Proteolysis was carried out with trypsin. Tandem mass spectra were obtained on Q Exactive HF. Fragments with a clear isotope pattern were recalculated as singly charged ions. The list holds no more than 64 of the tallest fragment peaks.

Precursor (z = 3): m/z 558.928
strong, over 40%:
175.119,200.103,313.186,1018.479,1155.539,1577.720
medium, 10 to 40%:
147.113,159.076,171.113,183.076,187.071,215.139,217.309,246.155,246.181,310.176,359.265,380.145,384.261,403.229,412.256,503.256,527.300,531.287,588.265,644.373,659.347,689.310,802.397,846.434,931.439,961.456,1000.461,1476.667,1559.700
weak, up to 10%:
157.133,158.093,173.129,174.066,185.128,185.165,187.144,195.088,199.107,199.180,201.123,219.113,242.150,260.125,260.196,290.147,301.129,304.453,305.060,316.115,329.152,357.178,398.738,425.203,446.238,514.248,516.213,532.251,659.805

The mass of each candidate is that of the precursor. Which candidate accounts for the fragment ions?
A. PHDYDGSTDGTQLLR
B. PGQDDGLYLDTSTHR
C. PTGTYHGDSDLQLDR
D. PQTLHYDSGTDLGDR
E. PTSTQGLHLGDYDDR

Chosen: C (PTGTYHGDSDLQLDR).

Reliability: confident
What each peak is:
175.119: y1
290.147: y2
403.229: y3
531.287: y4
644.373: y5
846.434: y7
961.456: y8
1018.479: y9
1155.539: y10
659.805: y11^2
1476.667: y13
1577.720: y14
199.107: b2
357.178: b4
329.152: b6^2
516.213: b10^2
158.093: y1-NH3
1000.461: y9-H2O
1559.700: y14-H2O
171.113: a2
260.125: internal TGT